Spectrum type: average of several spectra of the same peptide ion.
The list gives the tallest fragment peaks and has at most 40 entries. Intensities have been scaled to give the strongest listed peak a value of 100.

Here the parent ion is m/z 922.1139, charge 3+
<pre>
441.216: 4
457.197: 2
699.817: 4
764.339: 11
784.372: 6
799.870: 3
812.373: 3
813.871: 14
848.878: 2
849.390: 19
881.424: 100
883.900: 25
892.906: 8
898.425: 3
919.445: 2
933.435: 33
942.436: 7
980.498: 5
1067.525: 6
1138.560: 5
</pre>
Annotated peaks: y7 at 784.372, y8 at 881.424, y8++ at 441.216, y9 at 980.498, y10 at 1067.525, y11 at 1138.560, y24+++ at 898.425, b4 at 457.197, b7 at 812.373, b12++ at 699.817, b13++ at 764.339, b14++ at 813.871, b15++ at 849.390, b16++ at 892.906, b17++ at 942.436, b16-H2O++ at 883.900, b17-H2O++ at 933.435
Best match: AQQEQQVKEEEAEVASVPPPQDAEK
Assignment confidence: good
Molecular formula: C116H186N32O46
Theoretical neutral mass: 2763.3199 Da

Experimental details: Sample species: Zea mays. Fragmentation: CID.